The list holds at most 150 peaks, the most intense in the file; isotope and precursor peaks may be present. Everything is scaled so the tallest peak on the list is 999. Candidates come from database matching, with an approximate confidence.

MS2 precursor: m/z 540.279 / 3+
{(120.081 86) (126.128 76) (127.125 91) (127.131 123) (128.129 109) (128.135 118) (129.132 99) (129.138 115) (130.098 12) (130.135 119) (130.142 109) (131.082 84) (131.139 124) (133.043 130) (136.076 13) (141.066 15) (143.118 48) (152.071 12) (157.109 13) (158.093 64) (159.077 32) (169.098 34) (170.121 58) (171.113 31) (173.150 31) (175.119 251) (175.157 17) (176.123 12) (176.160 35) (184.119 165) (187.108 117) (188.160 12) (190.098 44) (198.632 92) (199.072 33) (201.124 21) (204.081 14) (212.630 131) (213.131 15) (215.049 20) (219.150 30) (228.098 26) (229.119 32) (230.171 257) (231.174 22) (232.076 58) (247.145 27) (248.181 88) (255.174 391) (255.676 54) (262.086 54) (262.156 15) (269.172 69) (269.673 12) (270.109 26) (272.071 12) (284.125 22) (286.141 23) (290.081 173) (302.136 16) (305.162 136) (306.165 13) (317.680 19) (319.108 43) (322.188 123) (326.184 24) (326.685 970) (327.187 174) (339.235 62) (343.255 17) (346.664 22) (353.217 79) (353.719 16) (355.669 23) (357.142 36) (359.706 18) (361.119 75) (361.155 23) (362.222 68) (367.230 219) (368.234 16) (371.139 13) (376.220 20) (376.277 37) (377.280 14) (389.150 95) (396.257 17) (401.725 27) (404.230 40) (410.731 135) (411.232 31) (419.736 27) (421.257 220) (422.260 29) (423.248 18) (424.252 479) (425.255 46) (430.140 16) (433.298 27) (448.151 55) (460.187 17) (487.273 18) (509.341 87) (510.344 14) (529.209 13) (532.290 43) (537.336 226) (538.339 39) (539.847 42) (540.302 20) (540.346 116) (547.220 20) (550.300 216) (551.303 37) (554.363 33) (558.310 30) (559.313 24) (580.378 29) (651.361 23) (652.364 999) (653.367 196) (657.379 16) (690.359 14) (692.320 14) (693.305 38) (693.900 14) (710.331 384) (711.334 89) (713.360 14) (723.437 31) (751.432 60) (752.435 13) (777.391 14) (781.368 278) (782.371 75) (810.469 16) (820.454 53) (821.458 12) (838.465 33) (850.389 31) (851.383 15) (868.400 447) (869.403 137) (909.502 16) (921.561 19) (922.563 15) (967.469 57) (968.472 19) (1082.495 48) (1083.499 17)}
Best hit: [+229.1629]-HGLDVSAC[+57.0215]EVFR
Assignment confidence: very high, 99%
Close rivals: nothing close
Mods: a TMT 6/10/11-plex tag on the N-terminus and carbamidomethylation on C8
Cleavages seen: 11 of 11
Protein: Coronin-2B (Coro2b, Q8BH44)
Location: 328-339
Identified fragments: 652.36 b4, 326.69 b4++, 424.25 b2, 868.40 y7, 710.33 y5, 781.37 y6, 230.17 tag ion, 175.12 y1, 537.34 b3, 421.26 y3, 367.23 b1, 550.30 y4, 653.37 b4 isotope, 327.19 b4++ isotope, 290.08 int. C[+57.0215]E, 184.12 b1++, 869.40 y7 isotope, 305.16 y2-NH3, 410.73 b6-H2O++, 212.63 b2++, 133.04 imm C(cam), 131.14 tag reporter, 322.19 y2, 127.13 tag reporter, 130.14 tag reporter, 128.14 tag reporter, 187.11 int. VS, 129.14 tag reporter, 128.13 tag reporter, 130.14 tag reporter, 129.13 tag reporter, 389.15 int. C[+57.0215]EV, 127.13 tag reporter, 711.33 y5 isotope, 509.34 a3, 120.08 imm F, 131.08 int. SA-CO, 126.13 tag reporter, 782.37 y6 isotope, 361.12 int. AC[+57.0215]E, 269.17 b3++, 158.09 y1-NH3, 339.24 a1, 751.43 b5, 232.08 int. AC[+57.0215], 967.47 y8, 448.15 int. SAC[+57.0215]E, 262.09 int. C[+57.0215]E-CO, 820.45 b6-H2O, 143.12 int. GL-CO, 1082.50 y9, 425.26 b2 isotope, 319.11 int. SAC[+57.0215], 532.29 y4-H2O, 404.23 y3-NH3, 538.34 b3 isotope, 693.31 y5-NH3, 551.30 y4 isotope, 169.10 int. VS-H2O, 838.47 b6, 229.12 int. LD, 159.08 int. SA, 723.44 a5, 171.11 int. GL, 411.23 b6-H2O++ isotope, 850.39 y7-H2O, 219.15 int. VF-CO, 422.26 y3 isotope, 247.15 int. VF, 419.74 b6++, 286.14 int. GLD, 355.67 y5++, 284.13 int. DVS-H2O, 231.17 tag ion isotope, 346.66 y5-H2O++, 201.12 int. LD-CO, 376.22 b5++, 317.68 b4-H2O++, 968.47 y8 isotope, 1083.50 y9 isotope, 396.26 a2, 460.19 int. AC[+57.0215]EV, 368.23 b1 isotope, 810.47 a6, 302.14 int. DVS, 909.50 b7, 141.07 int. SA-H2O, 213.13 b2++ isotope, 692.32 y5-H2O, 510.34 a3 isotope, 204.08 int. AC[+57.0215]-CO, 752.44 b5 isotope, 371.14 int. C[+57.0215]EV-H2O, 306.17 y2-NH3 isotope, 157.11 y1-H2O, 821.46 b6-H2O isotope, 176.12 y1 isotope, 269.67 b3++ isotope, 272.07 int. C[+57.0215]E-H2O

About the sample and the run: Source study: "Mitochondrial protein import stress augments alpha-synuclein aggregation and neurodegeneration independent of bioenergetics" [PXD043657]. Organism(s): Mus musculus. Experimental condition: material: spinal cord, Triton X-100 insoluble fraction; extract: 0.5% Triton X-100 insoluble fraction. The enzyme used for digestion was trypsin. Instrument = Orbitrap Fusion Lumos.